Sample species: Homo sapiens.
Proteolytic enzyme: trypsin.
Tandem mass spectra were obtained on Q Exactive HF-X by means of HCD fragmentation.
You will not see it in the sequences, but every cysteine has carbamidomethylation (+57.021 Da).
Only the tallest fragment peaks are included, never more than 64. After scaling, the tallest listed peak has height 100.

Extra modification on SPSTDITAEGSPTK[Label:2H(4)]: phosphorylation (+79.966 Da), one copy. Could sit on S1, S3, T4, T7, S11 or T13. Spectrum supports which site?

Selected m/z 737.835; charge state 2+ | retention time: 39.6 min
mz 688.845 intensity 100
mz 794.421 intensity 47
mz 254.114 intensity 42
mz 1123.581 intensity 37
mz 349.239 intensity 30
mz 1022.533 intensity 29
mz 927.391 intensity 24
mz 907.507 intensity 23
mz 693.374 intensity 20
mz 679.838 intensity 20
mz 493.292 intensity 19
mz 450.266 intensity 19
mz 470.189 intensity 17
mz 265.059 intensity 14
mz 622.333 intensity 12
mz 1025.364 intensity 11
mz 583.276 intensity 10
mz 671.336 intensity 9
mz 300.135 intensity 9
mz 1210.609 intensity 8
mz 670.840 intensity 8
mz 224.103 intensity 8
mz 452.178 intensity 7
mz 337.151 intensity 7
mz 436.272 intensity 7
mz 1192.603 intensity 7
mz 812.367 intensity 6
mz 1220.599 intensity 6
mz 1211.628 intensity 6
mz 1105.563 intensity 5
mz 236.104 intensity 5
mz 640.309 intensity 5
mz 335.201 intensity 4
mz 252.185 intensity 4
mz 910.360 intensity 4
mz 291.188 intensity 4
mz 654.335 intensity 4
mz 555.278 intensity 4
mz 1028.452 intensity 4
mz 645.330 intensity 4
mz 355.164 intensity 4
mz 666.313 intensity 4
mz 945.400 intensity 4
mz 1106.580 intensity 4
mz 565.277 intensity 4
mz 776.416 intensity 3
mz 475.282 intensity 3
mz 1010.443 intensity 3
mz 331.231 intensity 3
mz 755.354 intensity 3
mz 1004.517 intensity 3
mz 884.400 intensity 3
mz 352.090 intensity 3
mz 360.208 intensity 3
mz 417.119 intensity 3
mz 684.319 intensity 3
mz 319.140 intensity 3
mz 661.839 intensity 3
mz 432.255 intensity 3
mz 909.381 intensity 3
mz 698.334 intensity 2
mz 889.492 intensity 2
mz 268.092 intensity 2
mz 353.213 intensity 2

Site: S1. Peptide: S[Phospho]PSTDITAEGSPTK[Label:2H(4)]. Ion evidence (b2 at 265.059, y13++ at 654.335 and y12 at 1210.609) fits S1, not S3. With the modification on S1 there is a fit to b2 at 265.059, y11 at 1123.581 and y12 at 1210.609; with it on T4 there is not. A fit to y8 at 794.421, y10 at 1022.533 and y11 at 1123.581 is obtained with S1 and not with T7.

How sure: very strong
Assignments: 252.185 = y2, 254.114 = b3-H3PO4, 265.059 = b2, 331.231 = y3-H2O, 349.239 = y3, 352.090 = b3, 355.164 = b4-H3PO4, 436.272 = y4, 470.189 = b5-H3PO4, 475.282 = y5-H2O, 493.292 = y5, 583.276 = b6-H3PO4, 622.333 = y6, 645.330 = y13-H2O++, 654.335 = y13++, 684.319 = b7-H3PO4, 688.845 = prec-H3PO4++, 693.374 = y7, 755.354 = b8-H3PO4, 776.416 = y8-H2O, 794.421 = y8, 884.400 = b9-H3PO4, 889.492 = y9-H2O, 907.507 = y9, 1004.517 = y10-H2O, 1022.533 = y10, 1028.452 = b11-H3PO4, 1105.563 = y11-H2O, 1123.581 = y11, 1192.603 = y12-H2O, 1210.609 = y12